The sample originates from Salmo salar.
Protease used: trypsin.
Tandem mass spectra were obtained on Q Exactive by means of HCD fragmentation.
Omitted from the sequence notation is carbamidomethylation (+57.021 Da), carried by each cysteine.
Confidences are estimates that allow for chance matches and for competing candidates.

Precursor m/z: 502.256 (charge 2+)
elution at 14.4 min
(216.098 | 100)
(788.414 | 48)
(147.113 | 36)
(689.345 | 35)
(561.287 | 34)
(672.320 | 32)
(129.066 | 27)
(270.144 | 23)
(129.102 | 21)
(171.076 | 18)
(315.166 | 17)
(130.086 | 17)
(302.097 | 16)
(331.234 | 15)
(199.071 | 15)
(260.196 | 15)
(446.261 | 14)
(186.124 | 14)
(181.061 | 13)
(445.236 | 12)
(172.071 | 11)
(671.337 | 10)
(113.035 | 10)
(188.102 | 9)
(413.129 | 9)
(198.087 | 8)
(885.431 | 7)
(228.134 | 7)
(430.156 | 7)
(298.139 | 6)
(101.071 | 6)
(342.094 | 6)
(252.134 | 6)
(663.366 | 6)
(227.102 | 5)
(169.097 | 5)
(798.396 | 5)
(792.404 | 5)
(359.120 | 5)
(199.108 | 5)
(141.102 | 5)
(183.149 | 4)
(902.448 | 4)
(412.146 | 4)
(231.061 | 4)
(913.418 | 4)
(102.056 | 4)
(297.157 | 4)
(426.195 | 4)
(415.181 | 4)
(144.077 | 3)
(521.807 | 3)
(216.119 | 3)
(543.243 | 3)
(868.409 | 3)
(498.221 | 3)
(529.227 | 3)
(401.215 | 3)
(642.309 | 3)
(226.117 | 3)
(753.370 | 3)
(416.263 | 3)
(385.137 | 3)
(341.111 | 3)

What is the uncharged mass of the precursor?
1002.497 Da, where the mass equals 2 times (m/z − 1.00728).

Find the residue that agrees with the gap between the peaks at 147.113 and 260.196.
The gap equals 113.083 and corresponds to leucine or isoleucine (L/I), which has a residue mass of 113.084.

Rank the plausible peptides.
TNVQDDALK, probability 99%

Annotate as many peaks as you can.
147.113 -> y1+ | 260.196 -> y2+ | 331.234 -> y3+ | 446.261 -> y4+ | 561.287 -> y5+ | 689.345 -> y6+ | 788.414 -> y7+ | 902.448 -> y8+ | 216.098 -> b2+ | 315.166 -> b3+ | 129.102 -> y1-H2O+ | 130.086 -> y1-NH3+ | 671.337 -> y6-H2O+ | 672.320 -> y6-NH3+ | 885.431 -> y8-NH3+ | 198.087 -> b2-H2O+ | 199.071 -> b2-NH3+ | 297.157 -> b3-H2O+ | 298.139 -> b3-NH3+ | 426.195 -> b4-NH3+ | 188.102 -> a2+ | 228.134 -> VQ internal | 231.061 -> DD internal | 302.097 -> DDA internal | 359.120 -> QDD internal | 415.181 -> DDAL internal | 430.156 -> QDDA internal | 101.071 -> imm. Q

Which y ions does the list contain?
y1, y2, y3, y4, y5, y6, y7 and y8.

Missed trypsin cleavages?
The peptide contains none.

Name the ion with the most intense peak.
m/z 216.098 is assigned as b2+, that is, the first 2 residues (TN), charge 1+.

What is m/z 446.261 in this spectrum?
At m/z 446.261 the ion is y4+, which denotes the last 4 residues (DALK), charge 1+.